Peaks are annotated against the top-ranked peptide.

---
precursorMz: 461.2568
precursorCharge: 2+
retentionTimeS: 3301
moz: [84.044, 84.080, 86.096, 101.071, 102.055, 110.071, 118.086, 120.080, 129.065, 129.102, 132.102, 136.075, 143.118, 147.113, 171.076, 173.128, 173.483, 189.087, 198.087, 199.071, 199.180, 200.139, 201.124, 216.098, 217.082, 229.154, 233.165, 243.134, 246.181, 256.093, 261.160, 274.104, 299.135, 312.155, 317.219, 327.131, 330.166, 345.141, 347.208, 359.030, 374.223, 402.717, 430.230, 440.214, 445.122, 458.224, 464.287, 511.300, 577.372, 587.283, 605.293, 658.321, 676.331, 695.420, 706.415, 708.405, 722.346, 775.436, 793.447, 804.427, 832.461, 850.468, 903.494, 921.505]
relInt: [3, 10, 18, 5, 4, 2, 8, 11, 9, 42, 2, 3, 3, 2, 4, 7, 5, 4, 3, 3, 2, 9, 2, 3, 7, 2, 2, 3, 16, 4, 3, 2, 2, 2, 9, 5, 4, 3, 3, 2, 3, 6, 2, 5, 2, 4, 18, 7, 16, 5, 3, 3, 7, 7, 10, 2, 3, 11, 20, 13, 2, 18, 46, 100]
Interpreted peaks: y1 = 118.086, y2 = 246.181, y3 = 317.219, y4 = 464.287, y5 = 577.372, y6 = 706.415, y7 = 793.447, y8 = 850.468, b2 = 129.065, b3 = 216.098, b4 = 345.141, b5 = 458.224, b6 = 605.293, b7 = 676.331, b8 = 804.427, b8^2 = 402.717, y2-NH3 = 229.154, y7-H2O = 775.436, y8-H2O = 832.461, b3-H2O = 198.087, b4-H2O = 327.131, b5-H2O = 440.214, b6-H2O = 587.283, b7-H2O = 658.321, a2 = 101.071, a5 = 430.230, precursor = 921.505, int SE-CO = 189.087, int SE-H2O = 199.071, int AK = 200.139, int SE = 217.082, int LF-CO = 233.165, int EL = 243.134, int GSE-H2O = 256.093, int LF = 261.160, int GSE = 274.104, int SEL-H2O = 312.155, int SEL = 330.166, int FAK = 347.208, imm E-H2O = 84.044, imm K-NH3 = 84.080, imm L/I = 86.096, imm E = 102.055, imm F = 120.080
Best candidate: AGSELFAKV [almost certain]
Modified residues: none
Molecular formula: C42H68N10O13
Precursor mass error: +2.5 ppm
From protein: Zinc finger CCCH domain-containing protein 13 (ZC3H13, Q5T200)
Residues: 1537-1545
Residues the ladder does not order: none

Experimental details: The sample was obtained from Homo sapiens. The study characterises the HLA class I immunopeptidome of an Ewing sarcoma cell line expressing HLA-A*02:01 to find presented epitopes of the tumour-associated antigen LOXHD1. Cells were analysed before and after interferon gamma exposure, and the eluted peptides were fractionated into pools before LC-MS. No protease digestion was performed before the peptides were measured. Acquisition was done on Orbitrap Fusion.